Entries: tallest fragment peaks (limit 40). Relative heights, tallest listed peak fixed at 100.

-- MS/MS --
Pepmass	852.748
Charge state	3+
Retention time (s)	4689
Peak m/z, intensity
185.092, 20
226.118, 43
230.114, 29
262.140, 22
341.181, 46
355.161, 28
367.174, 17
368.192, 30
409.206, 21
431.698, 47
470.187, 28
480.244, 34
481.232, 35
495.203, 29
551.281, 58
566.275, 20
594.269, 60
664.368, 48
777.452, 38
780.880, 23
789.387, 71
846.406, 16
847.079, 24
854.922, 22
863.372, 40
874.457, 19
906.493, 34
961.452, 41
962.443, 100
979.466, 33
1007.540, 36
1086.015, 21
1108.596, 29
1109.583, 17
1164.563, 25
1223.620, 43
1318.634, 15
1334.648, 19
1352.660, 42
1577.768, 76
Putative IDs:
1. QTGVPMHEVPQEDTTEIIAAFDK | near certain, 99%
Matched intensity: 86% | Bonds covered: 14 of 22 | From protein: TRAP dicarboxylate transporter-DctP subunit (Pden_4856, A1BBM2) | Protein positions: 287-309
Annotated peaks: 226.118 int. PQ, 230.114 b2+, 262.140 y2+, 355.161 int. PQE, 367.174 b7-H2O++, 368.192 b4-H2O+, 409.206 y3+, 431.698 b8-H2O++, 470.187 int. PQED, 480.244 y4+, 481.232 b9-H2O++, 495.203 int. PMHE, 551.281 y5+, 594.269 int. PMHEV, 664.368 y6+, 777.452 y7+, 780.880 y14-NH3++, 789.387 y14++, 847.079 p-NH3+++, 863.372 b8-NH3+, 906.493 y8+, 961.452 b9-H2O+, 962.443 b9-NH3+, 979.466 b9+, 1007.540 y9+, 1086.015 y19++, 1108.596 y10+, 1223.620 y11+, 1334.648 y12-H2O+, 1352.660 y12+, 1577.768 y14+

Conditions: The sample material stems from Paracoccus denitrificans SD1. Conditions of this sample: material: cells. Enzymatic digestion was performed using trypsin. The measurements used Orbitrap Exploris 480 as the mass spectrometer and HCD for fragmentation.